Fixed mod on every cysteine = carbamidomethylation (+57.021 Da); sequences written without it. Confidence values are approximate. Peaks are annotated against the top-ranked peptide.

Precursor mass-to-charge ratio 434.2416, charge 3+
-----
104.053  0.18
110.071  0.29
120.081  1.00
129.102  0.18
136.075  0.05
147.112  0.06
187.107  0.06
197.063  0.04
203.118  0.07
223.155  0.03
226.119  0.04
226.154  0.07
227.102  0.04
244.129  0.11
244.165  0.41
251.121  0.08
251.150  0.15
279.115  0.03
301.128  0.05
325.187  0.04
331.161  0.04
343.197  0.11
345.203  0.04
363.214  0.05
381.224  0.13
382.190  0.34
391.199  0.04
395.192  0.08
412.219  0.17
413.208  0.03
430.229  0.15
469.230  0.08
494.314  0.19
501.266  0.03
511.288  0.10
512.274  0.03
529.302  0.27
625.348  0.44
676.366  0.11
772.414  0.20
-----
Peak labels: y1 = 147.112, y2 = 244.165, y3 = 381.224, y5 = 625.348, y6 = 772.414, b2 = 244.129, b3 = 343.197, b4 = 430.229, b5 = 529.302, b6 = 676.366, y1-H2O = 129.102, y2-H2O = 226.154, y3-H2O = 363.214, b2-H2O = 226.119, b2-NH3 = 227.102, b3-H2O = 325.187, b4-H2O = 412.219, b5-H2O = 511.288, b5-NH3 = 512.274, int. VS = 187.107, int. LH-CO = 223.155, int. FM-CO = 251.121, int. LH = 251.150, int. FM = 279.115, int. MLH = 382.190, M immonium = 104.053, H immonium = 110.071, F immonium = 120.081
ID: KDVSVFMLHPK
Reliability: secure, 99%
Next best: -
PTMs: none; Formula: C60H97N15O15S; Monoisotopic mass: 1299.7009 Da; Precursor error: +1.6 ppm; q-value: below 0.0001; Protein match: Threonine synthase (SMACR_08873, A0A8S8ZFR0); Species: Sordaria macrospora

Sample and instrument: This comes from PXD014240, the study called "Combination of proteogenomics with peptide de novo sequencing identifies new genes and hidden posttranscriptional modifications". This sample is of Sordaria macrospora origin. Recorded for this sample: strain: R19027 (wild type); genotype: wild type; genome: PRJNA391581; material: mycelium; time: 7 days; medium: BMM liquid medium; method: trypsin digestion, pH 8. Digestion: trypsin.